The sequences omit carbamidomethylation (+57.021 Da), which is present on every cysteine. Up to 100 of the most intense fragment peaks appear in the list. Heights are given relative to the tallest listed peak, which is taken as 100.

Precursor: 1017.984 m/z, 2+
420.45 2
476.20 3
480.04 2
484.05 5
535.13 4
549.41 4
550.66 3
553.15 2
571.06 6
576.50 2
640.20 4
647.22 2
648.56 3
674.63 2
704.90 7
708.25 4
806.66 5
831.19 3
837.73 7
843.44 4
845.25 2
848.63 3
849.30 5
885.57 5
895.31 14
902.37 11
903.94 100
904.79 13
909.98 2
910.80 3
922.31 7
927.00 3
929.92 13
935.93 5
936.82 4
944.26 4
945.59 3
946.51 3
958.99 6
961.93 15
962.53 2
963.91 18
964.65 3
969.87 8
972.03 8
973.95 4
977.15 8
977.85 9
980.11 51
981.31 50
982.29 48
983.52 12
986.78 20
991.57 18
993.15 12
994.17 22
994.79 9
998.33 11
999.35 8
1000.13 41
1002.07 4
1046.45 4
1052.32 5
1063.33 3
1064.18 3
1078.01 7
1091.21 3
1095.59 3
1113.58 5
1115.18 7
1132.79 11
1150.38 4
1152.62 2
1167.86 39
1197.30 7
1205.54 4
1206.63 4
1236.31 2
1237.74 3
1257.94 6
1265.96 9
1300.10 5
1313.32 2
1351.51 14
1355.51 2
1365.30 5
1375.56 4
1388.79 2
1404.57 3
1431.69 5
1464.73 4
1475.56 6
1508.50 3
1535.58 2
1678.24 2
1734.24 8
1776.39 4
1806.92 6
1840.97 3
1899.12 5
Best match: EVPASSINSSTNNSSGENIK (secure)
PTMs: none | Chemical formula: C81H135N25O36 | Calculated monoisotopic mass: 2033.9502 Da | Protein's organism: Ceratopteris richardii | Measured neutral mass: 2033.953 Da | Cleavage: one end was not made by the enzyme
Ions assigned: 553.15 = b6-H2O | 647.22 = y6 | 885.57 = b9 | 903.94 = y18++ | 962.53 = y9 | 1046.45 = y10-NH3 | 1351.51 = y13 | 1388.79 = b14 | 1464.73 = y14 | 1475.56 = b15 | 1806.92 = y18

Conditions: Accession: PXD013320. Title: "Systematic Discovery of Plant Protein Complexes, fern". The sample material stems from Ceratopteris richardii. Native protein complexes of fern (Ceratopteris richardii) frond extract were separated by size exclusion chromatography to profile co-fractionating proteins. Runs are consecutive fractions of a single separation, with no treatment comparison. Recorded for this sample: run type: fraction series; material: frond extract; extract: native extract, size exclusion chromatography. The proteins underwent trypsin digestion. Instrument for these spectra: Orbitrap Fusion. The fragment scans are low resolution (about ±0.5 m/z).